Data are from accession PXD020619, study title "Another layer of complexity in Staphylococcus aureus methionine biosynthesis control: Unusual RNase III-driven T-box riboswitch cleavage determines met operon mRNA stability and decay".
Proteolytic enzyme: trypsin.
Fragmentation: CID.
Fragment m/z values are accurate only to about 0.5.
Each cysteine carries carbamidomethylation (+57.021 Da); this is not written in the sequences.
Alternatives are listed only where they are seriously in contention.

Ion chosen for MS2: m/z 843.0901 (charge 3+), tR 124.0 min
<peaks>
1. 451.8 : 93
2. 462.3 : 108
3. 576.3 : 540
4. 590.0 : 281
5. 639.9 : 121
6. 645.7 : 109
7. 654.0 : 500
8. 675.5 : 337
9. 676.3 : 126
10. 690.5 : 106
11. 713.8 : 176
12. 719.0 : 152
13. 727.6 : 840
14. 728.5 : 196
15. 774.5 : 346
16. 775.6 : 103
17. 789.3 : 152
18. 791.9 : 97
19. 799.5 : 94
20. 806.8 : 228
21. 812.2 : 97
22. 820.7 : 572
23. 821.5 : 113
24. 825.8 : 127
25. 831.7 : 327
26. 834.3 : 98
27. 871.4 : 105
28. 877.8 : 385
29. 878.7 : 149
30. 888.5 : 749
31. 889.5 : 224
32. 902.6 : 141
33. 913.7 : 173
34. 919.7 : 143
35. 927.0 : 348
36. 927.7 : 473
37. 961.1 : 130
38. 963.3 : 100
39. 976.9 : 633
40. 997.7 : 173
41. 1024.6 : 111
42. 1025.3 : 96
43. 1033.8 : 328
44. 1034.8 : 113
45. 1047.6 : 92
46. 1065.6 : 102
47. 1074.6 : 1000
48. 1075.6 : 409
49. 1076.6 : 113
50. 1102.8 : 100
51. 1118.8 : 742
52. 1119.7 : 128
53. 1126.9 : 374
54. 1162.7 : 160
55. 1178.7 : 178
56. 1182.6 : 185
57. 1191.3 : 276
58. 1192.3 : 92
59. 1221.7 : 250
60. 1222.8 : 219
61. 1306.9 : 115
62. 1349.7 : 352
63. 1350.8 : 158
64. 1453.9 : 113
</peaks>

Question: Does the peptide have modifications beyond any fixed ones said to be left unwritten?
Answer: None.

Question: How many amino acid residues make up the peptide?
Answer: 20 residues long.

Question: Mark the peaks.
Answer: 462.3 is y3 +WEK | 576.3 is y4 +N | 774.5 is y6 +VV | 888.5 is y7 +N | 1074.6 is y8 +W | 1221.7 is y9 +F | 1349.7 is y11 +GA | 919.7 is y15^2 | 997.7 is y16^2 +R | 1118.8 is y18^2 +NK | 690.5 is b5 | 902.6 is b7 +PD | 451.8 is b7^2 | 1065.6 is b8 +Y | 1178.7 is b9 +I | 590.0 is b9^2 | 1306.9 is b11 +GA | 654.0 is b11^2 | 1453.9 is b12 +F | 727.6 is b12^2 | 820.7 is b13^2 +W | 877.8 is b14^2 +N | 927.0 is b15^2 +V | 976.9 is b16^2 +V | 1033.8 is b17^2 +N | 1126.9 is b18^2 +W | 1191.3 is b19^2 +E | 1047.6 is b8-H2O | 1024.6 is b17-H2O^2 | 675.5 is y5 or y11^2 | 775.6 is y6 isotope | 889.5 is y7 isotope | 1075.6 is y8 isotope | 1222.8 is y9 isotope | 1350.8 is y11 isotope

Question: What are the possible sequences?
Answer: YQNKRPDYIGAFWNVVNWEK
Certainty: 99%

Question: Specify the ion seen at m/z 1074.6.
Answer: What appears at m/z 1074.6 is y8, namely the last 8 residues (WNVVNWEK), charge 1+.

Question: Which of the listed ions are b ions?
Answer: b5, b7, b8, b9, b11, b12, b13, b14, b15, b16, b17, b18 and b19.

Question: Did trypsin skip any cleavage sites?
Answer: 1, located after K4.

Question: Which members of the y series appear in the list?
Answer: y3, y4, y6, y7, y8, y9, y11, y15, y16 and y18.